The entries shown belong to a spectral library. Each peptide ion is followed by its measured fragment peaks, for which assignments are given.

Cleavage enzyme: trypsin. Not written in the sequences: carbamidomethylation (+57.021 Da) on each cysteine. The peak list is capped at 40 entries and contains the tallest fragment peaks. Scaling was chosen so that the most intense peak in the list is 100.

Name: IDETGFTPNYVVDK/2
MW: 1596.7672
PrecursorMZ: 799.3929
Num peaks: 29
110.071 7
120.081 44 immonium F
129.102 9 y1-H2O
130.086 9 y1-NH3
153.039 9
171.792 10
201.123 17 a2
213.086 11
228.133 14
229.119 84 b2
233.427 11
245.076 15 int DE
249.262 9
262.139 17 y2
306.141 13
307.196 11
314.891 10
330.138 13
358.161 14 b3
361.207 15 y3
369.178 13
375.168 24 int PNY
605.789 14
811.338 16
834.443 100 y7
935.483 30 y8
1139.574 47 y10
1240.627 24 y11
1516.751 18
Estimated probability: 99%

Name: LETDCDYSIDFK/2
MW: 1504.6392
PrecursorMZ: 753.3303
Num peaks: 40
110.072 10
112.486 7
120.081 60 immonium F
121.025 6
129.102 33 y1-H2O
130.087 17 y1-NH3
136.076 38 immonium Y
136.510 7
141.102 44
143.118 10
147.113 49 y1
153.186 7
155.452 7
169.097 36
171.853 7
173.128 10
204.134 7
215.139 100 a2
240.135 8
243.135 74 b2
276.064 16 int DC
294.181 33 y2
334.609 8
354.160 9
409.207 11 y3
486.822 8
492.684 8
494.961 8
497.286 8
501.290 7
609.324 16 y5
618.372 9
772.378 10 y6
1027.797 8
1028.486 9
1047.435 12 y8
1085.521 11
1097.821 8
1162.455 15 y9
1263.508 28 y10
Estimated probability: 99%

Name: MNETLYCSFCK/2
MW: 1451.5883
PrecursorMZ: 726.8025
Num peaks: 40
102.055 6 immonium E
104.053 100 immonium M
110.071 5
120.081 11 immonium F
129.102 12 y1-H2O
130.086 6 y1-NH3
133.043 13 immonium C(cam)
136.076 17 immonium Y
147.113 12 y1
165.102 3
187.144 5
201.070 20
216.098 7 int NE-CO
218.096 6 a2
226.082 7 int NE-H2O
229.064 16 b2-NH3
244.093 21 int NE
246.091 45 b2
289.132 7 y2-H2O
307.143 34 y2
324.101 3 int YC
326.171 6
327.130 12 int NET-H2O
345.140 7 int NET
358.104 10 b3-NH3
375.134 13 b3
395.137 5 int CSF
441.145 11
454.212 13 y3
458.167 7 b4-H2O
459.157 6 b4-NH3
476.182 5 b4
541.245 25 y4
701.272 34 y5
864.338 48 y6
977.426 25 y7
1078.463 22 y8
1189.493 6 y9-H2O
1207.513 13 y9
1321.536 5
Estimated probability: 99%